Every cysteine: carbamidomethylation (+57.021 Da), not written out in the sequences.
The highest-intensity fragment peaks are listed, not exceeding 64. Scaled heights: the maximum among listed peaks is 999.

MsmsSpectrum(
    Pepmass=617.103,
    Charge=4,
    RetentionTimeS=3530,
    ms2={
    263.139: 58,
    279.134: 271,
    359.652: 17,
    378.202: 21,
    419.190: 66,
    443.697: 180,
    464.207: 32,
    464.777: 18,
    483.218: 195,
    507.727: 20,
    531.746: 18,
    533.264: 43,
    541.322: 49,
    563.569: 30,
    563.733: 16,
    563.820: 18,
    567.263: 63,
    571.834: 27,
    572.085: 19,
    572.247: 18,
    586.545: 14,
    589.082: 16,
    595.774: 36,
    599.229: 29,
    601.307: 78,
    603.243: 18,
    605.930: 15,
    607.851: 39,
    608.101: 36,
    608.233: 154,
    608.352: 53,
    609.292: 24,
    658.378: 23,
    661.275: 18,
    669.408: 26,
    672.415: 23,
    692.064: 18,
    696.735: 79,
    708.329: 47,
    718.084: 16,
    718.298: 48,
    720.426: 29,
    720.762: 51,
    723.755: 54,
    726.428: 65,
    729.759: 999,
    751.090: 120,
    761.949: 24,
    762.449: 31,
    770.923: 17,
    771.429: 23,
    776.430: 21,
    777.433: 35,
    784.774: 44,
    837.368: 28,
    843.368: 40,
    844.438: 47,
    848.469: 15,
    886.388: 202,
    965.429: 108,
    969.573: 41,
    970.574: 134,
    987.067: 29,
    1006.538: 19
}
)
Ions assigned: {"y2": 279.134, "y3": 378.202, "y15^3": 541.322, "y21^4": 563.569, "y21^4 M+1": 563.820, "y12^2": 669.408, "b20^3": 696.735, "y13^2": 726.428, "b21^3": 729.759, "y21^3": 751.090, "y14^2": 761.949, "y14^2 M+1": 762.449, "b15^2": 770.923, "b15^2 M+1": 771.429, "y22^3": 784.774, "b8": 844.438}
Ranking:
  ITSAKEVDVANGARKAIIIHVPY	0.90
Molecular formula: C111H185N31O32 | Monoisotopic mass: 2464.3802 Da | Explained intensity: 45% | Bond coverage: 9 of 22 | Organism: Chlamydomonas reinhardtii | Order taken from the database: S3-D8, G12-K15, A16-H20, P22-Y23

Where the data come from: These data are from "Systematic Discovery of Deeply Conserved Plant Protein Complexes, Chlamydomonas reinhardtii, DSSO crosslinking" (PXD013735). The biological material was derived from Chlamydomonas reinhardtii. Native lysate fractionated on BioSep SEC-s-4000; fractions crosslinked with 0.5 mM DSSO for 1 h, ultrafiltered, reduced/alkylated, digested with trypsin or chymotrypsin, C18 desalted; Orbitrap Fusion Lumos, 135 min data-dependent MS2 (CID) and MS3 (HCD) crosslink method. Experimental condition: run type: fraction series; strain: UTEX 90; material: whole-cell native extract; treatment: DSSO crosslinking (0.5 mM, 1 hour); extract: size exclusion chromatography fraction of native extract; fraction: SEC fraction 15. enzyme=chymotrypsin. Run on Orbitrap Fusion Lumos, fragmented with CID.